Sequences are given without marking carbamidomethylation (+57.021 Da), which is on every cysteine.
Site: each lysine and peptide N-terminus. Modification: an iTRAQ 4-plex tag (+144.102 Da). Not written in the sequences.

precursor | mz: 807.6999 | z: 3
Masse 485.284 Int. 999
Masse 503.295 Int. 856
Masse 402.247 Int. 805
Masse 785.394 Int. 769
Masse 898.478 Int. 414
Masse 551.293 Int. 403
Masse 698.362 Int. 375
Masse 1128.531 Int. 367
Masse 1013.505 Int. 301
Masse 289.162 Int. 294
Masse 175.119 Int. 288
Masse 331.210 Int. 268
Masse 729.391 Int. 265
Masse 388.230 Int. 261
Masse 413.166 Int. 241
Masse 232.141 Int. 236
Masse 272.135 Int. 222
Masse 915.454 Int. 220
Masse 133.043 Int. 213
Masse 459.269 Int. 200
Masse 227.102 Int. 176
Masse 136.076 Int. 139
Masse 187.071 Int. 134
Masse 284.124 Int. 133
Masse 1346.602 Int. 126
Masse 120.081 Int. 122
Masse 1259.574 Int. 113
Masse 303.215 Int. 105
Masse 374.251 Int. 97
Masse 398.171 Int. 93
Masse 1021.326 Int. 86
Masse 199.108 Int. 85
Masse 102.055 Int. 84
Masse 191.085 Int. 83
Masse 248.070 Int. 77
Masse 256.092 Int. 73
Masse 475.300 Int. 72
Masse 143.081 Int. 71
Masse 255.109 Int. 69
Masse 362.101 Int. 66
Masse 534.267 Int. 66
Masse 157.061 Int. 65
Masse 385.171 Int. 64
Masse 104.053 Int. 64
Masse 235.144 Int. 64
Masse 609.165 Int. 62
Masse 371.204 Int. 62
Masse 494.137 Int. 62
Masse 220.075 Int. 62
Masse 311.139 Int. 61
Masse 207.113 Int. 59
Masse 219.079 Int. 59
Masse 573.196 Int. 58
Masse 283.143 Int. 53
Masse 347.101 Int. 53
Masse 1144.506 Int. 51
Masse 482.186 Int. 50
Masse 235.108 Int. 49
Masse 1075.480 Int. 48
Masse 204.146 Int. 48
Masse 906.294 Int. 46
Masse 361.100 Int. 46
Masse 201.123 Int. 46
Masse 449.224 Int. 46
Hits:
1) SVATPEGECSMDDLSFYVNR [almost certain]
PTMs: only the fixed ones
Elemental formula: C99[13C]3H157N26[15N]O37S2
Calculated monoisotopic mass: 2420.0746 Da
Mass error: +1.3 ppm
Explained intensity: 92%
Backbone bonds with an ion: 17 of 19
Protein: A-kinase anchor protein 4 (Akap4, Q60662)
Protein positions: 204-223
Order taken from the database: P5-E6, G7-E8
Peak identities: 485.284 = b4-H2O | 503.295 = b4 | 402.247 = b3 | 785.394 = y6 | 898.478 = y7 | 551.293 = y4 | 698.362 = y5 | 1128.531 = y9 | 1013.505 = y8 | 289.162 = y2 | 175.119 = y1 | 331.210 = b2 | 729.391 = b6 | 388.230 = y3 | 413.166 = internal PEGE | 232.141 = b1 | 272.135 = y2-NH3 | 915.454 = b8 | 133.043 = imm. C(cam) | 227.102 = internal PE | 136.076 = imm. Y | 187.071 = internal EG | 284.124 = internal PEG | 1346.602 = y11 | 120.081 = imm. F | 1259.574 = y10 | 303.215 = a2 | 374.251 = a3 | 398.171 = internal SFY | 199.108 = internal TP | 102.055 = imm. E | 191.085 = internal SM-CO | 248.070 = internal CS | 475.300 = a4 | 362.101 = internal MDD | 534.267 = y4-NH3 | 385.171 = internal TPEG | 104.053 = imm. M | 371.204 = y3-NH3 | 494.137 = internal CSMD | 220.075 = internal CS-CO | 311.139 = internal FY | 207.113 = internal SF-CO | 219.079 = internal SM | 573.196 = internal PEGEC | 283.143 = internal FY-CO | 347.101 = internal GEC | 1144.506 = b10-H2O | 235.108 = internal SF | 1075.480 = b9 | 204.146 = a1 | 201.123 = internal LS

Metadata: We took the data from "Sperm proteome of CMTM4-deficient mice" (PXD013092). Material from Mus musculus was analysed. Experimental condition: material: sperm; itraq mix: Cmtm4 knockout and wild type. Cleavage enzyme: trypsin. The peptides were measured on Q Exactive.